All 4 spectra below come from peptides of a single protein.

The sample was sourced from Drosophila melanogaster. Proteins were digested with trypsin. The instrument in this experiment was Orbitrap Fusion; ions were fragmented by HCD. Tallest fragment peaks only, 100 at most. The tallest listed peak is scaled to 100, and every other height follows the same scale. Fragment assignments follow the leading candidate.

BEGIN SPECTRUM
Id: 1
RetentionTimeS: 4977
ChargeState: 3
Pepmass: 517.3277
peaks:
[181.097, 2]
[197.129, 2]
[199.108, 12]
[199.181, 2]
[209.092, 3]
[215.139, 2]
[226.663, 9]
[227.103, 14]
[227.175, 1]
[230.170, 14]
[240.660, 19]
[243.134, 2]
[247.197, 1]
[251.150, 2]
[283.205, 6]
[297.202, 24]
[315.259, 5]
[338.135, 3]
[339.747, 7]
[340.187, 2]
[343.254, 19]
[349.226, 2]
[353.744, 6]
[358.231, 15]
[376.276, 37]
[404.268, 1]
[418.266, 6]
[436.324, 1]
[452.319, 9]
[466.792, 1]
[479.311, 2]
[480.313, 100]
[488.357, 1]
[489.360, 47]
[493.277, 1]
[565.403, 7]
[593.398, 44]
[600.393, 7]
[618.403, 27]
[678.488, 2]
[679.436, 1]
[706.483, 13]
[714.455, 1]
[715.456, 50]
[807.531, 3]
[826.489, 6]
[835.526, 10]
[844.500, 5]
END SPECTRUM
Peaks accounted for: 199.11 [int. EP-28]; 199.18 [int. LL-28]; 209.09 [int. EP-18]; 215.14 [int. LE-28]; 227.10 [int. EP]; 227.18 [int. LL]; 230.17 [whole tag]; 240.66 [b2^2+]; 243.13 [int. LE]; 251.15 [int. HL]; 297.20 [b3^2+]; 315.26 [a1]; 340.19 [int. LEP]; 343.25 [b1]; 349.23 [y4-18^2+]; 353.74 [b4^2+]; 358.23 [y4^2+]; 376.28 [y1]; 418.27 [b5^2+]; 452.32 [a2]; 466.79 [b6^2+]; 480.31 [b2]; 489.36 [y2]; 493.28 [int. HLLE]; 565.40 [a3]; 593.40 [b3]; 600.39 [y3-18]; 618.40 [y3]; 678.49 [a4]; 706.48 [b4]; 715.46 [y4]; 807.53 [a5]; 826.49 [y5-18]; 835.53 [b5]; 844.50 [y5]
Proposed peptides:
1. [TMT6plex]-LHLLEPELK[TMT6plex]: 99%

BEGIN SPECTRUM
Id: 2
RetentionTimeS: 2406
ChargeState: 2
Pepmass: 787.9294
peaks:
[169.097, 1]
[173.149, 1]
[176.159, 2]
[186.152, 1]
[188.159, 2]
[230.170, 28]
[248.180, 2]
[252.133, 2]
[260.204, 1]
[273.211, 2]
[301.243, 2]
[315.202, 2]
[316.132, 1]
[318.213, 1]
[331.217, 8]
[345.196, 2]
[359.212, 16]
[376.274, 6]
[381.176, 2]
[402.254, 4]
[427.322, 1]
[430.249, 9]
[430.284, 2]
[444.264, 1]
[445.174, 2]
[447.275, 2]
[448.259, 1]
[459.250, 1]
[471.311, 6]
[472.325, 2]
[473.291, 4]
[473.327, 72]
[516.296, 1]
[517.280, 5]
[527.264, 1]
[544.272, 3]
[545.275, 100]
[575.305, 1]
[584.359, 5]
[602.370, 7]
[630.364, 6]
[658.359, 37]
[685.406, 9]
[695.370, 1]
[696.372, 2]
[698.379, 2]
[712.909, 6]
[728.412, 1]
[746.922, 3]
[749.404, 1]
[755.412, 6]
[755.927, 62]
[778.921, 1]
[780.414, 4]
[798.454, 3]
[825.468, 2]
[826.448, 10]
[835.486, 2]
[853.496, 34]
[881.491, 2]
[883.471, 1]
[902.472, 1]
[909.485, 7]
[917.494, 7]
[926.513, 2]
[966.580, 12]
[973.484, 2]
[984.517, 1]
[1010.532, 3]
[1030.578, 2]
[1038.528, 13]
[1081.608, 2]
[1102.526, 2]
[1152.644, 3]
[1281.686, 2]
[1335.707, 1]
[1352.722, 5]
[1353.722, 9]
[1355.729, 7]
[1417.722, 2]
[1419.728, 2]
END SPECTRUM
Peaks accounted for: 169.10 [int. PA]; 230.17 [whole tag]; 316.13 [int. PAM[Oxidation]]; 331.22 [a1]; 359.21 [b1]; 376.27 [y1]; 402.25 [a2]; 430.25 [b2]; 445.17 [int. PAM[Oxidation]E]; 459.25 [y6^2+]; 473.33 [y2]; 517.28 [a3]; 527.26 [b3-18]; 545.28 [b3]; 584.36 [y3-18]; 602.37 [y3]; 630.36 [a4]; 658.36 [b4]; 685.41 [y4-64]; 749.40 [y4]; 755.41 [b5]; 755.93 [prec-64^2+]; 778.92 [prec-18^2+]; 798.45 [a6]; 826.45 [b6]; 853.50 [y6-64]; 909.49 [b7-64]; 917.49 [y6]; 966.58 [y7-64]; 973.48 [b7]; 1030.58 [y7]; 1038.53 [b8-64]; 1081.61 [y8-64]; 1102.53 [b8]; 1152.64 [y9-64]
Proposed peptides:
1. [TMT6plex]-EADLPAM[Oxidation]EPK[TMT6plex]: 99%

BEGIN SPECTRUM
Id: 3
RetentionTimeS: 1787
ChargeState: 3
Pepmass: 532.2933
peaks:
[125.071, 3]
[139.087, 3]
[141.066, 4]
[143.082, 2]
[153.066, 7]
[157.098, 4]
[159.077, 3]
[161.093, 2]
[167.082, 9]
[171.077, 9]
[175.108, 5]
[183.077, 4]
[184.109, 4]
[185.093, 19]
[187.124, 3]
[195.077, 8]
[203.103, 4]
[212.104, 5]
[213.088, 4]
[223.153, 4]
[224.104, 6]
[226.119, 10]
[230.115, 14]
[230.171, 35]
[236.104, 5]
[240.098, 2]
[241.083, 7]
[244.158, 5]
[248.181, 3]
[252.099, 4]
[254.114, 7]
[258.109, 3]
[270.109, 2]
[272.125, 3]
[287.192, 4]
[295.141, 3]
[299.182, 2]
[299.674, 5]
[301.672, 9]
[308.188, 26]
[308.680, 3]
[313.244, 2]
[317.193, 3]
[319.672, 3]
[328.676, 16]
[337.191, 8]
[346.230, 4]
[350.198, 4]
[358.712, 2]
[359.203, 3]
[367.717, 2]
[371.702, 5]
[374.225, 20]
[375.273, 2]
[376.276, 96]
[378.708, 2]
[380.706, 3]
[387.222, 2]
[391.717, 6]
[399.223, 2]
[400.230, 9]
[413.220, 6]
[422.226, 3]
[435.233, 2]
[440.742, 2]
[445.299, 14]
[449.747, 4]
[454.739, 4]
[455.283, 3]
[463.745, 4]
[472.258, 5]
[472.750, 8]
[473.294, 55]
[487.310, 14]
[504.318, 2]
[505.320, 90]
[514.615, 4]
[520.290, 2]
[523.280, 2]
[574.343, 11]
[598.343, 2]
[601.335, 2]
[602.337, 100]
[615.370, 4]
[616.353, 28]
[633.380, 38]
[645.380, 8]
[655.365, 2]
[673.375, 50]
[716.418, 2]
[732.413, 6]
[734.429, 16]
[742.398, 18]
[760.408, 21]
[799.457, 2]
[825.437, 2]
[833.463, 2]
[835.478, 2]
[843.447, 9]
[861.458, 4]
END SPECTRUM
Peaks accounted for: 141.07 [int. AS-18]; 159.08 [int. AS]; 175.11 [int. TT-28]; 185.09 [int. TT-18]; 203.10 [int. TT]; 212.10 [int. TQ-18]; 230.12 [int. TQ]; 230.17 [whole tag]; 240.10 [int. QE-18]; 244.16 [y2-18^2+]; 258.11 [int. QE]; 287.19 [b1]; 308.19 [y3-18^2+]; 308.68 [y3-17^2+]; 317.19 [y3^2+]; 346.23 [a2]; 358.71 [y4-18^2+]; 359.20 [y4-17^2+]; 367.72 [y4^2+]; 374.23 [b2]; 376.28 [y1]; 445.30 [a3]; 455.28 [b3-18]; 473.29 [b3]; 487.31 [y2-18]; 505.32 [y2]; 574.34 [a4]; 602.34 [b4]; 615.37 [y3-18]; 616.35 [y3-17]; 633.38 [y3]; 645.38 [a5]; 655.37 [b5-18]; 673.38 [b5]; 716.42 [y4-18]; 732.41 [a6]; 734.43 [y4]; 742.40 [b6-18]; 760.41 [b6]; 833.46 [a7]; 835.48 [y5]; 843.45 [b7-18]; 861.46 [b7]
Proposed peptides:
1. [TMT6plex]-GSVEASTTQEK[TMT6plex]: 99%

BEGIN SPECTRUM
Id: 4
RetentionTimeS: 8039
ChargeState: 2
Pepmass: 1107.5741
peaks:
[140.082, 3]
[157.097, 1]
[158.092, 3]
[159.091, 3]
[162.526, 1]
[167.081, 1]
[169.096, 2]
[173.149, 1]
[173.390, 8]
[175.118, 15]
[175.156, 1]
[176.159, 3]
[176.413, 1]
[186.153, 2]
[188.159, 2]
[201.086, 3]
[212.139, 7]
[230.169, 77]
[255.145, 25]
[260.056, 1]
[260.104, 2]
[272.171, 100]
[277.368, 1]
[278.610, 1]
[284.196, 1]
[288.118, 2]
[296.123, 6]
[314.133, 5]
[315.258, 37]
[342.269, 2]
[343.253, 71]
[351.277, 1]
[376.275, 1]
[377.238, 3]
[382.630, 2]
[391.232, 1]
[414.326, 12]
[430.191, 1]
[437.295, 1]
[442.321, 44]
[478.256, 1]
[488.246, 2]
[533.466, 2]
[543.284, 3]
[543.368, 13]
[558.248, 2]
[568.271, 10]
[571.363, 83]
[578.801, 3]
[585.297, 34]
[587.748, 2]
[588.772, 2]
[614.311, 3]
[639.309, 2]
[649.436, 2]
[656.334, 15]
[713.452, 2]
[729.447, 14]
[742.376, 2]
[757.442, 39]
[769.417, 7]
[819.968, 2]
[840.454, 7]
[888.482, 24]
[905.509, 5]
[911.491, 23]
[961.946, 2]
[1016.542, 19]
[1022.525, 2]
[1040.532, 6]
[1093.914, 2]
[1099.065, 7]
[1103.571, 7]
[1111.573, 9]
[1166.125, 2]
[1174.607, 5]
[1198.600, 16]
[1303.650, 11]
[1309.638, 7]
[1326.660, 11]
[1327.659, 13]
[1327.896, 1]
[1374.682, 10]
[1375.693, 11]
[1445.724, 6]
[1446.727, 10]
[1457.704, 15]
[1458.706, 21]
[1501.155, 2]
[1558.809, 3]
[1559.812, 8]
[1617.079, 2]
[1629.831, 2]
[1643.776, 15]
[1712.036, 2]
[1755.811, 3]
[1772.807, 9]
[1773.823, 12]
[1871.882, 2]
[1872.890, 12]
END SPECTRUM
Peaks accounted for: 158.09 [y1-17]; 159.09 [immonium W]; 169.10 [int. AP]; 175.12 [y1]; 201.09 [int. AE]; 230.17 [whole tag]; 255.15 [y2-17]; 260.10 [int. MQ]; 272.17 [y2]; 288.12 [int. SAE]; 296.12 [int. PSE-18]; 314.13 [int. PSE]; 315.26 [a1]; 343.25 [b1]; 414.33 [a2]; 442.32 [b2]; 488.25 [y4]; 543.37 [a3]; 568.27 [y5-17]; 571.36 [b3]; 585.30 [y5]; 639.31 [y6-17]; 656.33 [y6]; 729.45 [a4]; 757.44 [b4]; 769.42 [y7]; 840.45 [y8]; 888.48 [b5]; 911.49 [y9]; 1016.54 [b6]; 1022.53 [y10-18]; 1040.53 [y10]; 1099.07 [prec-17^2+]; 1103.57 [b7]; 1111.57 [y11]; 1174.61 [b8]; 1198.60 [y12]; 1303.65 [b9]; 1309.64 [y13-17]; 1326.66 [y13]; 1327.66 [y13 isotope]; 1374.68 [b10]; 1375.69 [b10 isotope]; 1445.72 [b11]; 1457.70 [y14]; 1458.71 [y14 isotope]; 1558.81 [b12]; 1629.83 [b13]; 1643.78 [y15]; 1772.81 [y16]; 1773.82 [y16 isotope]; 1871.88 [y17]
Proposed peptides:
1. [TMT6plex]-LVEWMQSAEAALAPSEPR: 99%

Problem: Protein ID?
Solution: Short stop, isoform H (shot, A1Z9J3).